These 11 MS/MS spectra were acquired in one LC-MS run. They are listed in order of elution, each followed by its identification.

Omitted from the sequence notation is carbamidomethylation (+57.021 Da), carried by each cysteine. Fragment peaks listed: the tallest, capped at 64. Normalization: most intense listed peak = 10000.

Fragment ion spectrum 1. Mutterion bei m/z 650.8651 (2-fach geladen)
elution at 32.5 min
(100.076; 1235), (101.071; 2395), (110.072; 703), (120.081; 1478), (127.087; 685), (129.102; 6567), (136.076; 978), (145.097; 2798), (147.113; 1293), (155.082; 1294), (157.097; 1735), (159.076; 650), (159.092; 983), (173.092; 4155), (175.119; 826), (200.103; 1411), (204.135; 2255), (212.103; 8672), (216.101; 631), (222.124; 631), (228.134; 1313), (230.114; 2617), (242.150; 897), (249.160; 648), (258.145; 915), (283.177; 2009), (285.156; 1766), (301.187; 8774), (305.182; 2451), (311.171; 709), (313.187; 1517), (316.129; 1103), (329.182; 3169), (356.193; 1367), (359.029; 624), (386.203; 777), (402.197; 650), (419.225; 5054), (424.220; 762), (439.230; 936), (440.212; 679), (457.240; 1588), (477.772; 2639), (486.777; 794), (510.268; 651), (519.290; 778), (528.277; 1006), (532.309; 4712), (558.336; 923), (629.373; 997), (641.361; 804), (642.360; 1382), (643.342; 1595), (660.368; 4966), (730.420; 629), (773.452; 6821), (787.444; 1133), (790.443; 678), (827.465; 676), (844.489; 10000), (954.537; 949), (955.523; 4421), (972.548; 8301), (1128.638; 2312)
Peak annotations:
| m/z | ion |
|---|---|
| 147.113 | y1 |
| 204.135 | y2 |
| 305.182 | y3 |
| 419.225 | y4 |
| 532.309 | y5 |
| 660.368 | y6 |
| 773.452 | y7 |
| 844.489 | y8 |
| 972.548 | y9 |
| 486.777 | y9++ |
| 1128.638 | y11 |
| 173.092 | b2 |
| 230.114 | b3 |
| 329.182 | b4 |
| 457.240 | b5 |
| 528.277 | b6 |
| 641.361 | b7 |
| 129.102 | y1-H2O |
| 402.197 | y4-NH3 |
| 643.342 | y6-NH3 |
| 827.465 | y8-NH3 |
| 954.537 | y9-H2O |
| 955.523 | y9-NH3 |
| 477.772 | y9-H2O++ |
| 155.082 | b2-H2O |
| 212.103 | b3-H2O |
| 311.171 | b4-H2O |
| 439.230 | b5-H2O |
| 440.212 | b5-NH3 |
| 510.268 | b6-H2O |
| 145.097 | a2 |
| 301.187 | a4 |
| 157.097 | GV internal |
| 159.076 | TG internal |
| 200.103 | QA internal |
| 228.134 | VQ internal |
| 242.150 | LQ internal |
| 258.145 | TGV internal |
| 285.156 | GVQ internal |
| 313.187 | QAL internal |
| 356.193 | QIN internal |
| 386.203 | TGVQ internal |
| 101.071 | imm. Q |
ID: ATGVQALQINTGK
P(correct): 0.99
Chemical formula: C55H97N17O19; Calculated mass: 1299.7147 Da; Cleavages seen: 11 of 12
Looks chimeric with: WEYQSAQGNTGTAAQIAR, charge 3, m/z 651.31; its peaks: y1 175.119, b2 316.129, y5 558.336, y6 629.373, y7 730.420, y8 787.444

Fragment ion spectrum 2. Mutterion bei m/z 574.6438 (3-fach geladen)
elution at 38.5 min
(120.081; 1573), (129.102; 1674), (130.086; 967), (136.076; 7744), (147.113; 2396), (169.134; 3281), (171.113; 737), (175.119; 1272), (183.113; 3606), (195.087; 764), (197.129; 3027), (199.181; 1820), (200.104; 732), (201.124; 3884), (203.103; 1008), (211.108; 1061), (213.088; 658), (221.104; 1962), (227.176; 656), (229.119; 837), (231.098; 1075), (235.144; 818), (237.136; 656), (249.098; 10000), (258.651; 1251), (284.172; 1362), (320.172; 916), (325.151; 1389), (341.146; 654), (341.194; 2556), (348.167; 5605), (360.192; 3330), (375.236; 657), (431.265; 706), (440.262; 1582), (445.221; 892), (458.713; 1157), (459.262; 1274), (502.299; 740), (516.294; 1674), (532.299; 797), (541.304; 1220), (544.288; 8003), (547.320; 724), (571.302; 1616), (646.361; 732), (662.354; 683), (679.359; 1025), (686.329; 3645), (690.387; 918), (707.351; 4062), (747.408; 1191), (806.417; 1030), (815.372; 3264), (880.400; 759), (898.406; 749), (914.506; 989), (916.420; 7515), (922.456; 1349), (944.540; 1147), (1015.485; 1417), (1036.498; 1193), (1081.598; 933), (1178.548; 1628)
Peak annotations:
| m/z | ion |
|---|---|
| 147.113 | y1 |
| 502.299 | y4 |
| 944.540 | y8 |
| 1081.598 | y9 |
| 541.304 | y9++ |
| 690.387 | y12++ |
| 747.408 | y13++ |
| 229.119 | b2 |
| 129.102 | y1-H2O |
| 130.086 | y1-NH3 |
| 532.299 | y9-H2O++ |
| 646.361 | y11-NH3++ |
| 211.108 | b2-H2O |
| 325.151 | b3-H2O |
| 201.124 | a2 |
ID: EVNAQVHTDLLNQLK
P(correct): 0.90
Chemical formula: C74H124N22O25; Calculated mass: 1720.9108 Da; Cleavages seen: 6 of 14

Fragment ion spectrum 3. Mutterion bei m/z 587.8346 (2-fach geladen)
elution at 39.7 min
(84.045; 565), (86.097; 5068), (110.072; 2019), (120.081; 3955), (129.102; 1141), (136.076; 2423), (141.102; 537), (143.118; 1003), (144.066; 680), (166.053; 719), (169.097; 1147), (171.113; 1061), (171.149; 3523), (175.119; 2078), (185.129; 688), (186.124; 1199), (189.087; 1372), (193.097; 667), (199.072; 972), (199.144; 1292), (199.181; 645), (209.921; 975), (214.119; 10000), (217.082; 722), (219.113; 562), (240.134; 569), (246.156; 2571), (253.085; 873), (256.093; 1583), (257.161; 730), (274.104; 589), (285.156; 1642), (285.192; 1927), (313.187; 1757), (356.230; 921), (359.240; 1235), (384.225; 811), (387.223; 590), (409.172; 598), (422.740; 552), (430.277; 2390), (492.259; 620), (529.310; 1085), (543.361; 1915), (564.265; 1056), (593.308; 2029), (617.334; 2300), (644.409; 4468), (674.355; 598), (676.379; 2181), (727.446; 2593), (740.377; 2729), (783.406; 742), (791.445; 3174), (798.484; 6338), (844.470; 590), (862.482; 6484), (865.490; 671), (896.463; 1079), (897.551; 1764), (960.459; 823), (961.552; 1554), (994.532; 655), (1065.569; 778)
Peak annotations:
| m/z | ion |
|---|---|
| 175.119 | y1 |
| 246.156 | y2 |
| 359.240 | y3 |
| 430.277 | y4 |
| 543.361 | y5 |
| 644.409 | y6 |
| 791.445 | y7 |
| 862.482 | y8 |
| 961.552 | y9 |
| 214.119 | b3 |
| 313.187 | b4 |
| 384.225 | b5 |
| 727.446 | y7-CH4SO |
| 387.223 | y7-H2O++ |
| 798.484 | y8-CH4SO |
| 844.470 | y8-H2O |
| 422.740 | y8-H2O++ |
| 897.551 | y9-CH4SO |
| 186.124 | a3 |
| 285.192 | a4 |
| 356.230 | a5 |
| 143.118 | VA-CO internal |
| 171.113 | VA internal |
| 171.149 | VV-CO internal |
| 185.129 | LA internal |
| 199.144 | VV internal |
| 86.097 | imm. L/I |
ID: GGVVAM[+15.9949]TLAIAR
P(correct): 0.99
Chemical formula: C50H91N15O15S; Calculated mass: 1173.6540 Da; Cleavages seen: 9 of 11

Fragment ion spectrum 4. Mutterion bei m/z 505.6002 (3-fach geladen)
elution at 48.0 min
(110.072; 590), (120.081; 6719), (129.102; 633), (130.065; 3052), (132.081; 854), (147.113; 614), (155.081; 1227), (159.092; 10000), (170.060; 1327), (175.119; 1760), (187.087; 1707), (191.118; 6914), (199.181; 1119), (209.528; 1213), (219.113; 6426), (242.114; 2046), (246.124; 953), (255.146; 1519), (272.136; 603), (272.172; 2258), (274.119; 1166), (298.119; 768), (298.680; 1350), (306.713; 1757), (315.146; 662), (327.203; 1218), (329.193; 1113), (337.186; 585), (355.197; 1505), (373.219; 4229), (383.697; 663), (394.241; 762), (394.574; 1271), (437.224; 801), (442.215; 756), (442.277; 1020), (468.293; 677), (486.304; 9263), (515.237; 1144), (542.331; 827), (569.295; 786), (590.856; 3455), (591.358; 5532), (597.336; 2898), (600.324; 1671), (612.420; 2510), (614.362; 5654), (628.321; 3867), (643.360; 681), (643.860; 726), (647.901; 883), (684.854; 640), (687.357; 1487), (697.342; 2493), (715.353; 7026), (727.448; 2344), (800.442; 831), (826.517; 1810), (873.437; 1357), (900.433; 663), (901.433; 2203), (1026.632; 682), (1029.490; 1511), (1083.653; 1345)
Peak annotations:
| m/z | ion |
|---|---|
| 175.119 | y1 |
| 272.172 | y2 |
| 373.219 | y3 |
| 486.304 | y4 |
| 614.362 | y5 |
| 800.442 | y6 |
| 272.136 | b2 |
| 515.237 | b4 |
| 628.321 | b5 |
| 715.353 | b6 |
| 901.433 | b7 |
| 1029.490 | b8 |
| 255.146 | y2-NH3 |
| 468.293 | y4-H2O |
| 597.336 | y5-NH3 |
| 298.680 | y5-H2O++ |
| 697.342 | b6-H2O |
| 442.215 | b7-H2O++ |
| 600.324 | a5 |
| 687.357 | a6 |
| 873.437 | a7 |
| 246.124 | SW-CO internal |
| 274.119 | SW internal |
| 315.146 | WQ internal |
| 159.092 | imm. W |
ID: DRWGLSWQITPR
P(correct): 0.99
Chemical formula: C69H103N21O18; Calculated mass: 1513.7790 Da; Cleavages seen: 9 of 11
Looks chimeric with: AFLPGSLVDVRPIK, charge 3, m/z 504.64; its peaks: y1 147.113, b2 219.113, y5 612.420, y6 727.448, y7 826.517, y9 1026.632, y10 1083.653

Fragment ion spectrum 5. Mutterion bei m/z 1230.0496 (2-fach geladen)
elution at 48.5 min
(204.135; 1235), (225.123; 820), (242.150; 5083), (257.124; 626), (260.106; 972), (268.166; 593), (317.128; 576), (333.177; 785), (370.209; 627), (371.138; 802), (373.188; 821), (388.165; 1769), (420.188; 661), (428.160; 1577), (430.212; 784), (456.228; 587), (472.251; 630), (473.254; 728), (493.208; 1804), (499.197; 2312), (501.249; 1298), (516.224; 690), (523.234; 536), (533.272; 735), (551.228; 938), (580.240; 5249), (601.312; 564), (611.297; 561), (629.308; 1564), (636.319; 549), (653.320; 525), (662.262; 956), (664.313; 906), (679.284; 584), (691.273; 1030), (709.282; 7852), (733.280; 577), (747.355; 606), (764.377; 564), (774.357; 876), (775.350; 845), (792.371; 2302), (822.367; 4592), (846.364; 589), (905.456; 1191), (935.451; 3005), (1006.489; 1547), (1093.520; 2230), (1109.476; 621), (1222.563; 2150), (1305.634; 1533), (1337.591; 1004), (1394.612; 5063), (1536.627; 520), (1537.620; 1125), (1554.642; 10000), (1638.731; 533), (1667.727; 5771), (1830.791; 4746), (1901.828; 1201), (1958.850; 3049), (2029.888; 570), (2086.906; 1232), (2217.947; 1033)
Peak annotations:
| m/z | ion |
|---|---|
| 204.135 | y2 |
| 333.177 | y3 |
| 493.208 | y4 |
| 580.240 | y5 |
| 709.282 | y6 |
| 822.367 | y7 |
| 935.451 | y8 |
| 1006.489 | y9 |
| 1093.520 | y10 |
| 1222.563 | y11 |
| 1337.591 | y12 |
| 1394.612 | y13 |
| 1554.642 | y14 |
| 1667.727 | y15 |
| 1830.791 | y16 |
| 1901.828 | y17 |
| 1958.850 | y18 |
| 2029.888 | y19 |
| 2086.906 | y20 |
| 2217.947 | y21 |
| 1109.476 | y21++ |
| 242.150 | b2 |
| 373.188 | b3 |
| 430.212 | b4 |
| 501.249 | b5 |
| 629.308 | b7 |
| 792.371 | b8 |
| 905.456 | b9 |
| 691.273 | y6-H2O |
| 1536.627 | y14-H2O |
| 1537.620 | y14-NH3 |
| 225.123 | b2-NH3 |
| 611.297 | b7-H2O |
| 774.357 | b8-H2O |
| 775.350 | b8-NH3 |
| 473.254 | a5 |
| 601.312 | a7 |
| 764.377 | a8 |
| 257.124 | GAGA internal |
| 260.106 | QM internal |
| 317.128 | QMG internal |
| 388.165 | QMGA internal |
ID: IQMGAGAYICGDESALIESCEGK
P(correct): 0.99
Chemical formula: C101H163N27O38S3; Calculated mass: 2458.0814 Da; Cleavages seen: 20 of 22

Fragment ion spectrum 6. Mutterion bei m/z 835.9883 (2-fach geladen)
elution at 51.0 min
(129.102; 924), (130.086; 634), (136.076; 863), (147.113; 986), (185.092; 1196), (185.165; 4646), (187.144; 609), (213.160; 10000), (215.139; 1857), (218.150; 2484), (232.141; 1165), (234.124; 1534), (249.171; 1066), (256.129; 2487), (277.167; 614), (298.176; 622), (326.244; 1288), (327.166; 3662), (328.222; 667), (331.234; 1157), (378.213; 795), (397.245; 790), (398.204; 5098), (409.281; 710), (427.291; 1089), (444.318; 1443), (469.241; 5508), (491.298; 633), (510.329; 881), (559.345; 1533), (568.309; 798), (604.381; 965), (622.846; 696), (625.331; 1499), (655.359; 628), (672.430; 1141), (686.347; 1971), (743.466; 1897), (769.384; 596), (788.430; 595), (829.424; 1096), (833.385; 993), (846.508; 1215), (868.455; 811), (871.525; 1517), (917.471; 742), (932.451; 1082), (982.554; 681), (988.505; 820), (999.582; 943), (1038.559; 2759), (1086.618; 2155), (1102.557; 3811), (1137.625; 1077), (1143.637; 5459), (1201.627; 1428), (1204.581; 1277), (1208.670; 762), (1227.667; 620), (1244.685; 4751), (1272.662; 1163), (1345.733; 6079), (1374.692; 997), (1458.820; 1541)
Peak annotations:
| m/z | ion |
|---|---|
| 147.113 | y1 |
| 218.150 | y2 |
| 331.234 | y3 |
| 444.318 | y4 |
| 559.345 | y5 |
| 672.430 | y6 |
| 743.466 | y7 |
| 871.525 | y8 |
| 999.582 | y9 |
| 1086.618 | y10 |
| 1143.637 | y11 |
| 1244.685 | y12 |
| 622.846 | y12++ |
| 1345.733 | y13 |
| 1458.820 | y14 |
| 213.160 | b2 |
| 326.244 | b3 |
| 427.291 | b4 |
| 1227.667 | b12 |
| 129.102 | y1-H2O |
| 130.086 | y1-NH3 |
| 982.554 | y9-NH3 |
| 409.281 | b4-H2O |
| 510.329 | b5-H2O |
| 185.165 | a2 |
| 187.144 | IT-CO internal |
| 215.139 | IT internal |
| 328.222 | LIT internal |
ID: VLITTGSQQALDLIAK
P(correct): 0.98
Chemical formula: C74H131N19O24; Calculated mass: 1669.9614 Da; Cleavages seen: 14 of 15

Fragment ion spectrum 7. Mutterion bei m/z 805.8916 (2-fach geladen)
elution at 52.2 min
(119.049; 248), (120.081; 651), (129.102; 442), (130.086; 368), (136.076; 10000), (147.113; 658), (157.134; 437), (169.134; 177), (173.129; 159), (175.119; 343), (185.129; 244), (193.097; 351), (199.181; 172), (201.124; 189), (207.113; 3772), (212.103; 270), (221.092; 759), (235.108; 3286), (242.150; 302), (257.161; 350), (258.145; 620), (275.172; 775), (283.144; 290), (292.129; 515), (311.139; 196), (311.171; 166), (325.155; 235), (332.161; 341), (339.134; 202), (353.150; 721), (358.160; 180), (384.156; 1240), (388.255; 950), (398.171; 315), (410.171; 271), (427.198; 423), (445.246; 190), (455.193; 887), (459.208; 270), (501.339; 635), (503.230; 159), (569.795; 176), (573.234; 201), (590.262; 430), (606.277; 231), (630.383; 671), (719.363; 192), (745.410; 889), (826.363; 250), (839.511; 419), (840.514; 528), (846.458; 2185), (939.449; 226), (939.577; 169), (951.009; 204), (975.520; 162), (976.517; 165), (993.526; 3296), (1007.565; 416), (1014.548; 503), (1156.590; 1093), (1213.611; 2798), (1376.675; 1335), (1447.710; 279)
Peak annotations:
| m/z | ion |
|---|---|
| 147.113 | y1 |
| 275.172 | y2 |
| 388.255 | y3 |
| 501.339 | y4 |
| 630.383 | y5 |
| 745.410 | y6 |
| 846.458 | y7 |
| 993.526 | y8 |
| 1156.590 | y9 |
| 1213.611 | y10 |
| 1376.675 | y11 |
| 1447.710 | y12 |
| 235.108 | b2 |
| 398.171 | b3 |
| 455.193 | b4 |
| 129.102 | y1-H2O |
| 130.086 | y1-NH3 |
| 257.161 | y2-H2O |
| 258.145 | y2-NH3 |
| 975.520 | y8-H2O |
| 569.795 | y9-H2O++ |
| 207.113 | a2 |
| 427.198 | a4 |
| 193.097 | YG-CO internal |
| 221.092 | YG internal |
| 242.150 | LQ internal |
| 283.144 | YF-CO internal |
| 292.129 | AYG internal |
| 311.139 | YF internal |
| 358.160 | DEL internal |
| 384.156 | YGY internal |
| 459.208 | TDEL internal |
| 120.081 | imm. F |
| 136.076 | imm. Y |
| 976.517 | y8-H2O M+1 |
ID: YAYGYFTDELLQK
P(correct): 0.99
Chemical formula: C77H107N15O23; Calculated mass: 1609.7664 Da; Cleavages seen: 12 of 12

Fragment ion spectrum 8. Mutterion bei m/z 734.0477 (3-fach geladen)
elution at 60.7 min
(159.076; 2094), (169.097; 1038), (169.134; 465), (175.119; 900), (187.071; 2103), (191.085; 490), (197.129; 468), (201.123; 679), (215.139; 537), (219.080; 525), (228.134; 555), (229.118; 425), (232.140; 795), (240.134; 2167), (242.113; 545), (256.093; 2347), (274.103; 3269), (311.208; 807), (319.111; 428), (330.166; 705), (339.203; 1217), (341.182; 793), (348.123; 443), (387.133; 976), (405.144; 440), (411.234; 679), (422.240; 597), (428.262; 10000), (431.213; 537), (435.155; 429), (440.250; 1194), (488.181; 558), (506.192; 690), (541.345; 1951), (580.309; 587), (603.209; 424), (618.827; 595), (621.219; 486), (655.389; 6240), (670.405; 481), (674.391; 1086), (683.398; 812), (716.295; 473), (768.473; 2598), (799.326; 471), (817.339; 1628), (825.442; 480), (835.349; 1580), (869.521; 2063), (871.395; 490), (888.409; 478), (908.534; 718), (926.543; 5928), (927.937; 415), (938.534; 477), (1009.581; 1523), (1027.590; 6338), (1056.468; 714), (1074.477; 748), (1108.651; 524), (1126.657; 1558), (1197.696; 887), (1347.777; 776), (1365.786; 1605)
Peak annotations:
| m/z | ion |
|---|---|
| 175.119 | y1 |
| 232.140 | y2 |
| 428.262 | y4 |
| 541.345 | y5 |
| 655.389 | y6 |
| 768.473 | y7 |
| 869.521 | y8 |
| 926.543 | y9 |
| 1027.590 | y10 |
| 1126.657 | y11 |
| 1197.696 | y12 |
| 1365.786 | y14 |
| 683.398 | y14++ |
| 187.071 | b2 |
| 274.103 | b3 |
| 405.144 | b4 |
| 506.192 | b5 |
| 621.219 | b6 |
| 835.349 | b8 |
| 1074.477 | b11 |
| 411.234 | y4-NH3 |
| 908.534 | y9-H2O |
| 1009.581 | y10-H2O |
| 1108.651 | y11-H2O |
| 1347.777 | y14-H2O |
| 674.391 | y14-H2O++ |
| 256.093 | b3-H2O |
| 387.133 | b4-H2O |
| 488.181 | b5-H2O |
| 603.209 | b6-H2O |
| 716.295 | b7-H2O |
| 817.339 | b8-H2O |
| 1056.468 | b11-H2O |
| 159.076 | a2 |
| 169.097 | PA internal |
| 169.134 | PV-CO internal |
| 191.085 | SM-CO internal |
| 197.129 | PV internal |
| 201.123 | VT internal |
| 215.139 | LT internal |
| 219.080 | SM internal |
| 228.134 | LN internal |
| 229.118 | DL internal |
| 240.134 | PAA internal |
| 330.166 | TDL internal |
| 339.203 | PAAV internal |
| 341.182 | TPAA internal |
| 348.123 | MTD internal |
| 431.213 | TDLT internal |
| 435.155 | SMTD internal |
| 440.250 | PAAVT internal |
ID: DASMTDLTPAAVTGTLNIPVGR
P(correct): 0.99
Chemical formula: C93H158N26O33S; Calculated mass: 2199.1205 Da; Cleavages seen: 17 of 21

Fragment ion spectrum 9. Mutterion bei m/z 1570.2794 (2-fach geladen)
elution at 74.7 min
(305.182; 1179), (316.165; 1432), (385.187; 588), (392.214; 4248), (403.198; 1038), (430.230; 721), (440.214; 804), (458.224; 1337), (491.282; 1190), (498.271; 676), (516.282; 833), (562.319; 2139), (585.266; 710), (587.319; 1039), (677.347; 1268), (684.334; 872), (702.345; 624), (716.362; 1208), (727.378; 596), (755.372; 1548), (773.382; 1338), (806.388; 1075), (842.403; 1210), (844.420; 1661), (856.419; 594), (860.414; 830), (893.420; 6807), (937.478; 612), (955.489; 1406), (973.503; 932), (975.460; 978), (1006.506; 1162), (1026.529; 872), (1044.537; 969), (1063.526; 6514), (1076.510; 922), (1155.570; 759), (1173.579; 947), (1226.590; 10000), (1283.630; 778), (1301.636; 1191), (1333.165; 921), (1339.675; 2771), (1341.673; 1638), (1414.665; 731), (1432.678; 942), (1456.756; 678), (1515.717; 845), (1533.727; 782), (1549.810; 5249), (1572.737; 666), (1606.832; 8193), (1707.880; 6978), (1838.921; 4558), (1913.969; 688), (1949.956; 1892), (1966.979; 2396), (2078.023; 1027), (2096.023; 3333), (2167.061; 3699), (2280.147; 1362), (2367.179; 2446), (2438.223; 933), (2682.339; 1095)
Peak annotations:
| m/z | ion |
|---|---|
| 305.182 | y3 |
| 392.214 | y4 |
| 491.282 | y5 |
| 562.319 | y6 |
| 677.347 | y7 |
| 806.388 | y8 |
| 893.420 | y9 |
| 1006.506 | y10 |
| 1063.526 | y11 |
| 1226.590 | y12 |
| 1339.675 | y13 |
| 1549.810 | y15 |
| 1606.832 | y16 |
| 1707.880 | y17 |
| 1838.921 | y18 |
| 1966.979 | y19 |
| 2096.023 | y20 |
| 2167.061 | y21 |
| 2280.147 | y22 |
| 2367.179 | y23 |
| 2438.223 | y24 |
| 2682.339 | y26 |
| 1341.673 | y26++ |
| 458.224 | b5 |
| 702.345 | b7 |
| 773.382 | b8 |
| 860.414 | b9 |
| 973.503 | b10 |
| 1044.537 | b11 |
| 1173.579 | b12 |
| 1301.636 | b13 |
| 1432.678 | b14 |
| 1533.727 | b15 |
| 1913.969 | b19 |
| 1949.956 | y19-NH3 |
| 2078.023 | y20-H2O |
| 1333.165 | y26-NH3++ |
| 440.214 | b5-H2O |
| 684.334 | b7-H2O |
| 755.372 | b8-H2O |
| 842.403 | b9-H2O |
| 955.489 | b10-H2O |
| 1026.529 | b11-H2O |
| 1155.570 | b12-H2O |
| 1283.630 | b13-H2O |
| 1414.665 | b14-H2O |
| 1515.717 | b15-H2O |
| 1572.737 | b16-H2O |
| 430.230 | a5 |
| 316.165 | PFA internal |
| 403.198 | GTPF internal |
| 516.282 | PFASL internal |
| 587.319 | PFASLA internal |
ID: AVEGTPFASLAEQMTGPLIYGISEDAVSSAK
P(correct): 0.99
Chemical formula: C138H219N33O48S; Calculated mass: 3138.5431 Da; Cleavages seen: 22 of 30

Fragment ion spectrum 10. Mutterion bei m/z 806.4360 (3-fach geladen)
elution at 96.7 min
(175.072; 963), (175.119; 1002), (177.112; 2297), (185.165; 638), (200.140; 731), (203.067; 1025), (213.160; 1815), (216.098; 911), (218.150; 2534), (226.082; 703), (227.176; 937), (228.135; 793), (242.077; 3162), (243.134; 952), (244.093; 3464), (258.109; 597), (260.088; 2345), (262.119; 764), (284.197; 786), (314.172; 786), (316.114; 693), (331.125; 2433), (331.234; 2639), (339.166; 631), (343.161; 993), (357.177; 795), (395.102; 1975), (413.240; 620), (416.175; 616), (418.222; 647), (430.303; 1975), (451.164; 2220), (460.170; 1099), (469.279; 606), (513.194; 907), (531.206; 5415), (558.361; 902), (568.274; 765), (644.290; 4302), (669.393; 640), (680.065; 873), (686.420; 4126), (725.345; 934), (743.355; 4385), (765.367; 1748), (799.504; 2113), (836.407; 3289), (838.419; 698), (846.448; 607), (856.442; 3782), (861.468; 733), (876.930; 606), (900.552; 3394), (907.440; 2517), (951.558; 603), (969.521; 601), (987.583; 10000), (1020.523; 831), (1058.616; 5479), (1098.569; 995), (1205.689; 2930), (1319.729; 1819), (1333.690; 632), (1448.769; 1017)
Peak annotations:
| m/z | ion |
|---|---|
| 218.150 | y2 |
| 331.234 | y3 |
| 430.303 | y4 |
| 558.361 | y5 |
| 686.420 | y6 |
| 799.504 | y7 |
| 900.552 | y8 |
| 987.583 | y9 |
| 1058.616 | y10 |
| 1205.689 | y11 |
| 1319.729 | y12 |
| 1448.769 | y13 |
| 203.067 | b2 |
| 260.088 | b3 |
| 331.125 | b4 |
| 460.170 | b5 |
| 531.206 | b6 |
| 644.290 | b7 |
| 743.355 | b8 |
| 856.442 | b9 |
| 969.521 | b10 |
| 1098.569 | b11 |
| 200.140 | y2-H2O |
| 669.393 | y6-NH3 |
| 242.077 | b3-H2O |
| 513.194 | b6-H2O |
| 725.345 | b8-H2O |
| 175.072 | a2 |
| 185.165 | IV-CO internal |
| 213.160 | IV internal |
| 216.098 | SGA internal |
| 226.082 | EN-H2O internal |
| 227.176 | IL internal |
| 228.135 | QV internal |
| 243.134 | LE internal |
| 244.093 | EN internal |
| 258.109 | GAE internal |
| 262.119 | NF internal |
| 284.197 | AIV internal |
| 314.172 | EAI internal |
| 339.166 | LEN-H2O internal |
| 357.177 | LEN internal |
| 413.240 | EAIV internal |
| 469.279 | LQQV internal |
ID: DSGAEAIVILENFASTLQQVLAK
P(correct): 0.99
Chemical formula: C107H177N27O36; Calculated mass: 2416.2850 Da; Cleavages seen: 20 of 22

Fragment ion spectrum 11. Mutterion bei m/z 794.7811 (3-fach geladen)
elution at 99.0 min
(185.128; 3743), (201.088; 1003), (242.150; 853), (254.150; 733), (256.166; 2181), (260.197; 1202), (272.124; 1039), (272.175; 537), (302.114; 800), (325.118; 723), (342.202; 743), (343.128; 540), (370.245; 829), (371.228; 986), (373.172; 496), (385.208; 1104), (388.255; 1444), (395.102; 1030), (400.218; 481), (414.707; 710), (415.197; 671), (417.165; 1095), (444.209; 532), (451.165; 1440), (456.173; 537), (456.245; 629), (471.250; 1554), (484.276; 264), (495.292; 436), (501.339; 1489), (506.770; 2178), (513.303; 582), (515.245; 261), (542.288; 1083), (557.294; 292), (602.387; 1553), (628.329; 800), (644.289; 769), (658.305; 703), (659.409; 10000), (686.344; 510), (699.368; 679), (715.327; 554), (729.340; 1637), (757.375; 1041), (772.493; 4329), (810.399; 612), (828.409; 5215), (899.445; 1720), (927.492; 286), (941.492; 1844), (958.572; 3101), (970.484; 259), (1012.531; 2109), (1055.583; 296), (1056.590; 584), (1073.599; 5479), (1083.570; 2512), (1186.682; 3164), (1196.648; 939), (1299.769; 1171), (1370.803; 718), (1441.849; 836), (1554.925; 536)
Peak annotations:
| m/z | ion |
|---|---|
| 260.197 | y2 |
| 388.255 | y3 |
| 501.339 | y4 |
| 602.387 | y5 |
| 659.409 | y6 |
| 772.493 | y7 |
| 958.572 | y8 |
| 1073.599 | y9 |
| 1186.682 | y10 |
| 1299.769 | y11 |
| 1370.803 | y12 |
| 1441.849 | y13 |
| 1554.925 | y14 |
| 185.128 | b2 |
| 256.166 | b3 |
| 385.208 | b4 |
| 456.245 | b5 |
| 658.305 | b7 |
| 729.340 | b8 |
| 828.409 | b9 |
| 941.492 | b10 |
| 1012.531 | b11 |
| 1083.570 | b12 |
| 1196.648 | b13 |
| 370.245 | y3-H2O |
| 371.228 | y3-NH3 |
| 1055.583 | y9-H2O |
| 810.399 | b9-H2O |
| 201.088 | AE internal |
| 242.150 | LQ internal |
| 272.124 | AEA internal |
| 302.114 | DW internal |
| 342.202 | LLD internal |
| 373.172 | SDAV internal |
| 400.218 | GTLQ internal |
| 415.197 | LDW internal |
ID: ALAEASDAVIAALLDWIGTLQLK
P(correct): 0.99
Chemical formula: C109H180N26O33; Calculated mass: 2381.3206 Da; Cleavages seen: 19 of 22

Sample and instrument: This one is from Cupriavidus necator H16. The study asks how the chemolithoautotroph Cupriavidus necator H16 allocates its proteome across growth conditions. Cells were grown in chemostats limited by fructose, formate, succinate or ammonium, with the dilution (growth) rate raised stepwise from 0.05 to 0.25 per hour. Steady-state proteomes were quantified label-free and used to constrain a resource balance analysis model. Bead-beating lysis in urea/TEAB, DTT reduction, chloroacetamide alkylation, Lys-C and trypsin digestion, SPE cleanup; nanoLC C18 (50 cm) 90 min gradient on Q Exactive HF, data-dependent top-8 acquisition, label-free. Experimental condition: strain: H16 (DSM 428); genome: GCA_000009285.2; material: whole cells; setting: chemostat steady state; medium: minimal medium, ammonium limitation (fructose carbon source); dilution rate: 0.25 per hour. enzyme=trypsin. Mass spectrometer: Q Exactive HF. Fragmentation method: HCD.